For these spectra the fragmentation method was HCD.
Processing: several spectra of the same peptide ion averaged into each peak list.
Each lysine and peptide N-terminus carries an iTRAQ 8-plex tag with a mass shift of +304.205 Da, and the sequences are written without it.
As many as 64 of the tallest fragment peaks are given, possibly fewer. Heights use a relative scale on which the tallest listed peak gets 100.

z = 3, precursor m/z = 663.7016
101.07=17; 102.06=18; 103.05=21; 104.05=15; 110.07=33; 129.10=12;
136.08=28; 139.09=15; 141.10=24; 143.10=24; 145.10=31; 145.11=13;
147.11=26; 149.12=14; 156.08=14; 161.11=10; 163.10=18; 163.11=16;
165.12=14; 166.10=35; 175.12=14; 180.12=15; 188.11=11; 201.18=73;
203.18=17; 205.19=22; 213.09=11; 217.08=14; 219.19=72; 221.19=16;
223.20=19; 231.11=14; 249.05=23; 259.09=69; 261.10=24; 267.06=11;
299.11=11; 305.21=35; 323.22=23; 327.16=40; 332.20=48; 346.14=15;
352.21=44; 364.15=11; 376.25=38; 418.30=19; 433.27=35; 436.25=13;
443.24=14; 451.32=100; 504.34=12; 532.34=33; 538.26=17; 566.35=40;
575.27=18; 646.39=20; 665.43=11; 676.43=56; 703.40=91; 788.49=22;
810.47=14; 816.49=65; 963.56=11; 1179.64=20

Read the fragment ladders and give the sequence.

The precursor, m/z 663.7016 with charge state 3+, has neutral mass 1988.083 Da.

Starting from water plus a proton (19.018), the y series reads from the C-terminus:
y1 451.32: +432.30 = K(+304.21)
y2 566.35: +115.03 = D
y4 810.47: +244.12 = a gap, perhaps F + P, or L/I + M
Step from the final y ion to the whole peptide (MH+): 1178.62 = a gap, left open

b ions in order from the N-terminus, measured from a proton (1.007):
b1 376.25: +375.24 = A with the terminal +304.21
b2 433.27: +57.02 = G
b3 532.34: +99.07 = V
b4 646.39: +114.05 = N
b5 703.40: +57.01 = G
b6 816.49: +113.09 = L/I
b7 963.56: +147.07 = F
b9 1179.64: +216.08 = a gap, perhaps C + L/I, or D + T, or E + S

Result: AGVNGLF(216.08 Da)(244.12 Da)DK, incomplete where a mass is shown. Any L could be I.

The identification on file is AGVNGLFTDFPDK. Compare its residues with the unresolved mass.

- TD: calculated 216.075, observed 216.08
- FP: calculated 244.121, observed 244.12
Its calculated mass is 1988.083 Da, and the precursor gives 1988.083.

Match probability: 99%
Matched peaks:
305.21,whole tag
332.20,y3++
346.14,internal FTD-H2O
364.15,internal FTD
376.25,b1
433.27,b2
451.32,y1
504.34,a3
532.34,b3
566.35,y2
646.39,b4
703.40,b5
788.49,a6
810.47,y4
816.49,b6
963.56,b7
1179.64,b9